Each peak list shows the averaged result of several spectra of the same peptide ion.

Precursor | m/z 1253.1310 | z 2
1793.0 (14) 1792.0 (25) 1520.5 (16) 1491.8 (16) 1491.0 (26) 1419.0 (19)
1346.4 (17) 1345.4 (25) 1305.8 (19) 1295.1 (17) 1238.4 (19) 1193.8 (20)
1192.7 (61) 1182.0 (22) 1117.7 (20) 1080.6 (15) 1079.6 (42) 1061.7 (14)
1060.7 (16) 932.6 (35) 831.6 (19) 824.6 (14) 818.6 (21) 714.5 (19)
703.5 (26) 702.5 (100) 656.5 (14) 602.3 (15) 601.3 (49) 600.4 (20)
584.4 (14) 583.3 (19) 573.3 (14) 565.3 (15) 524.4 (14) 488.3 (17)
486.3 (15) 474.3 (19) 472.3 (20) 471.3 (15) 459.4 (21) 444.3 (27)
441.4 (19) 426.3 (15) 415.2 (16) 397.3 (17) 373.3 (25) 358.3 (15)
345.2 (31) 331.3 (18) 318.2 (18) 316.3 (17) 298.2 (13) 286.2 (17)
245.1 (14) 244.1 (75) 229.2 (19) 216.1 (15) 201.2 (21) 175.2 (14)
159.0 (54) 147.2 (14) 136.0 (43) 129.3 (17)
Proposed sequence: DIGWEIGDEGQILFTEPLFTPK (confidence 0.99)
Modified residues: none
Formula: C117H173N25O36
Bond coverage: 15 of 21
Residues whose order the peaks leave open: D1-I2, G7-E9, G10-Q11, P17-F19
Assignments: 702.5 [y6]; 244.1 [y2]; 1192.7 [y10]; 159.0 [immonium W]; 601.3 [b5]; 1079.6 [y9]; 932.6 [y8]; 345.2 [y3]; 444.3 [a4]; 1491.0 [y13]; 703.5 [y6 isotope]; 1792.0 [y16]; 201.2 [a2]; 1193.8 [y10 isotope]; 472.3 [b4]; 474.3 [y4-H2O]; 831.6 [y7]; 583.3 [b5-H2O]; 1305.8 [y11]; 714.5 [b6]; 229.2 [b2]; 286.2 [b3]; 1491.8 [y13 isotope]; 1080.6 [y9 isotope]; 602.3 [b5 isotope]; 1793.0 [y16 isotope]; 147.2 [y1]; 573.3 [a5]

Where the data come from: Sample: Zea mays. Fragmented using HCD. Fragment masses are of low resolution, good to about 0.5 m/z.